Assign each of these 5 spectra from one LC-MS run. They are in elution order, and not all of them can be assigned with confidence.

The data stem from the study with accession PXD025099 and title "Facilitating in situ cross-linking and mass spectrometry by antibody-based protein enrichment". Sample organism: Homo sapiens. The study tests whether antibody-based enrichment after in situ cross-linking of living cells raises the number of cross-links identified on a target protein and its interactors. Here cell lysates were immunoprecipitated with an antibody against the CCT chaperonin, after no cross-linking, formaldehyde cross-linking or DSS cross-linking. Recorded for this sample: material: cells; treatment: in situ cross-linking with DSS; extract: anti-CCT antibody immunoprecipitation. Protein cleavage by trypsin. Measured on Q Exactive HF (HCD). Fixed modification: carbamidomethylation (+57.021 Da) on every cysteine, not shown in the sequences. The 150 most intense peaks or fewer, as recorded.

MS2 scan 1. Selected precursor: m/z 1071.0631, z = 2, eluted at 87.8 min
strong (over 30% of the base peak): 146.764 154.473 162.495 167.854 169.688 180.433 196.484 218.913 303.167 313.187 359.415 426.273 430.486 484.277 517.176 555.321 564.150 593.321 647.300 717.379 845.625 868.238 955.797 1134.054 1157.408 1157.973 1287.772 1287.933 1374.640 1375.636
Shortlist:
1. AIQLEYSEARRTM(+15.99)TNALR isolated at M+2 [60%]
2. something unlisted [40%]
Annotated peaks: 313.19 b3 +AIQ | 426.27 b4 +L | 555.32 b5 +E

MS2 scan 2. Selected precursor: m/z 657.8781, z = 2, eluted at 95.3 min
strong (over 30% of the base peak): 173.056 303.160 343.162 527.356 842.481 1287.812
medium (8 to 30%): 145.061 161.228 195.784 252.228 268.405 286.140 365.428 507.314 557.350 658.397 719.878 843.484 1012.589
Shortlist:
1. ENVKPSGRQIGK isolated at M+2 [35%]
2. something unlisted [65%]
Annotated peaks: 842.48 y8 | 343.16 b3 +ENV | 843.48 y8 isotope

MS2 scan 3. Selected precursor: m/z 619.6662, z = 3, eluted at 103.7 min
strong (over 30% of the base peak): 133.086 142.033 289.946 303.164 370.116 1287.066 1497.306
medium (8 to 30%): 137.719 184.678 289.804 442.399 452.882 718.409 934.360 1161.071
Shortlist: not identified

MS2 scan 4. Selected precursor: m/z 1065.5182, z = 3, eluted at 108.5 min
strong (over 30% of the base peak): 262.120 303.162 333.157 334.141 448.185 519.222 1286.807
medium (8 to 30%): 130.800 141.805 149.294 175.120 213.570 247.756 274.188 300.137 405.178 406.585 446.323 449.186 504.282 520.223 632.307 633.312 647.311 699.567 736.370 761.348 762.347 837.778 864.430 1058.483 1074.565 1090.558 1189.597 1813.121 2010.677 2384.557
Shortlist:
1. (+43.01)-AFADALEVIPMALSENSGM(+15.99)NPIQTMTEVR [25%]
2. (+43.01)-AFADALEVIPM(+15.99)ALSENSGMNPIQTMTEVR [15%]
3. something unlisted [60%]
Positional isomers that this scan does not fully resolve.
Annotated peaks, taking the likeliest candidate: 175.12 y1 +R | 274.19 y2 +V | 504.28 y4 +TE | 736.37 y6 +TM | 864.43 y7 +Q | 1074.57 y9 +PI | 262.12 b2 +(+43.01)-AF | 333.16 b3 +A | 448.19 b4 +D | 519.22 b5 +A | 632.31 b6 +L | 761.35 b7 +E | 300.14 internal PMA | 334.14 internal FAD | 405.18 internal FADA | 449.19 b4 isotope | 520.22 b5 isotope | 633.31 b6 isotope | 762.35 b7 isotope

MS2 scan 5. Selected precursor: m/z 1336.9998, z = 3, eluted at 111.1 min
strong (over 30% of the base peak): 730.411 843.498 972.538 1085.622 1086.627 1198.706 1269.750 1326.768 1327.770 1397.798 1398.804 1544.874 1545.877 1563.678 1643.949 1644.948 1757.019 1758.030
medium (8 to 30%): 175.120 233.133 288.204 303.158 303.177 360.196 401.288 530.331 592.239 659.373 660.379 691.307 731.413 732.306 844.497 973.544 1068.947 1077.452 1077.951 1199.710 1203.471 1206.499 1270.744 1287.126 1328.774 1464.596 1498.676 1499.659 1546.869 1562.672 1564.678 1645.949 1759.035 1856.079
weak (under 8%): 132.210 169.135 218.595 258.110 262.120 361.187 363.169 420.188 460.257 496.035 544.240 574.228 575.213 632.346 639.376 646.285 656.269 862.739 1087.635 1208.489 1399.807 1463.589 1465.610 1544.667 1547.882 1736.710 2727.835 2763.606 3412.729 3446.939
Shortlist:
1. M(+15.99)IVM(+31.99)ASHMQEQEVGDGTNFVLVFAGALLELAEELLR [40%]
2. M(+15.99)IVMASHM(+31.99)QEQEVGDGTNFVLVFAGALLELAEELLR [40%]
3. MIVM(+31.99)ASHM(+15.99)QEQEVGDGTNFVLVFAGALLELAEELLR [5%]
4. something unlisted [15%]
Positional isomers that this scan does not fully resolve.
Source protein: T-complex protein 1 subunit theta (CCT8, P50990)
Location: 85-120
Annotated peaks, taking the likeliest candidate: 175.12 y1 +R | 288.20 y2 +L | 401.29 y3 +L | 530.33 y4 +E | 659.37 y5 +E | 730.41 y6 +A | 843.50 y7 +L | 972.54 y8 +E | 1085.62 y9 +L | 1198.71 y10 +L | 1269.75 y11 +A | 1326.77 y12 +G | 1397.80 y13 +A | 1544.87 y14 +F | 1643.95 y15 +V | 1757.02 y16 +L | 1856.08 y17 +V | 360.20 b3 +M(+15.99)IV | 1077.45 b9 | 1206.50 b10 +E | 1463.59 b12 +QE | 732.31 b12^2+ | 1562.67 b13 +V | 1498.68 b13-64 | 1544.67 b13-18 | 1068.95 b19-17^2+ | 233.13 a2 | 258.11 internal QE | 262.12 internal NF | 361.19 internal NFV | 363.17 internal TNF | 420.19 internal GTNF | 660.38 y5 isotope | 731.41 y6 isotope | 844.50 y7 isotope | 973.54 y8 isotope | 1086.63 y9 isotope | 1087.64 y9 2nd isotope | 1199.71 y10 isotope | 1270.74 y11 isotope | 1327.77 y12 isotope | 1328.77 y12 2nd isotope | 1398.80 y13 isotope | 1399.81 y13 2nd isotope | 1464.60 b12 isotope | 1465.61 b12 2nd isotope | 1545.88 y14 isotope | 1546.87 y14 2nd isotope | 1547.88 y14 3rd isotope | 1563.68 b13 isotope | 1564.68 b13 2nd isotope | 1644.95 y15 isotope | 1645.95 y15 2nd isotope | 1758.03 y16 isotope | 1759.04 y16 2nd isotope